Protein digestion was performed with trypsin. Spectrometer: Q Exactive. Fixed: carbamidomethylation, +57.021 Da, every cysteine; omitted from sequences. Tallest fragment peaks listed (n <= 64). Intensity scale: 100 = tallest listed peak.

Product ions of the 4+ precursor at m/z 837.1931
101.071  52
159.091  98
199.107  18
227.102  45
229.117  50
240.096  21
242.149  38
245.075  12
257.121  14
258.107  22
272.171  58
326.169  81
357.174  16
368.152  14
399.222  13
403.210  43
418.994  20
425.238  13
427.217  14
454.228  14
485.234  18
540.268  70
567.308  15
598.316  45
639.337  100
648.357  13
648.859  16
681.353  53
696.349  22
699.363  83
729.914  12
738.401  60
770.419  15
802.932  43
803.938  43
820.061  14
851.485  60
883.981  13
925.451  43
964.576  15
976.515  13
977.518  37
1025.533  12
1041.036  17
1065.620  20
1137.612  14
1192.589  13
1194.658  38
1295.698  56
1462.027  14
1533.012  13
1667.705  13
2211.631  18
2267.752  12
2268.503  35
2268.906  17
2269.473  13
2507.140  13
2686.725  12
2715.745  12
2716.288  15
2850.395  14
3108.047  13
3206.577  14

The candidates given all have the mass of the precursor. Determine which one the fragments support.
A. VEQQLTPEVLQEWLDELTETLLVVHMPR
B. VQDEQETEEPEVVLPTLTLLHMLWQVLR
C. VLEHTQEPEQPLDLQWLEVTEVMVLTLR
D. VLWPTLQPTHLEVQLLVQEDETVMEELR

Choice A (VEQQLTPEVLQEWLDELTETLLVVHMPR). Ion types: b and y; matched: 20 for A, 0 for B, 0 for C and 0 for D.

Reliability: 0.99
Assignments: [(101.071, "immonium Q"), (159.091, "immonium W"), (199.107, "internal TP"), (227.102, "internal PE"), (229.117, "b_2"), (240.096, "internal EQ-H2O"), (242.149, "internal QL"), (245.075, "internal DE"), (257.121, "internal QQ"), (258.107, "internal EQ"), (272.171, "y_2"), (326.169, "internal PEV"), (357.174, "b_3"), (403.210, "y_3"), (427.217, "internal TPEV"), (485.234, "b_4"), (540.268, "y_4"), (567.308, "internal PEVLQ"), (598.316, "b_5"), (639.337, "y_5"), (648.357, "y_11²⁺"), (648.859, "y_11²⁺ 13C"), (681.353, "b_6-H2O"), (696.349, "internal PEVLQE"), (699.363, "b_6"), (738.401, "y_6"), (851.485, "y_7"), (925.451, "b_8"), (964.576, "y_8"), (976.515, "y_16²⁺"), (1041.036, "y_17²⁺"), (1065.620, "y_9"), (1137.612, "b_10"), (1194.658, "y_10"), (1295.698, "y_11")]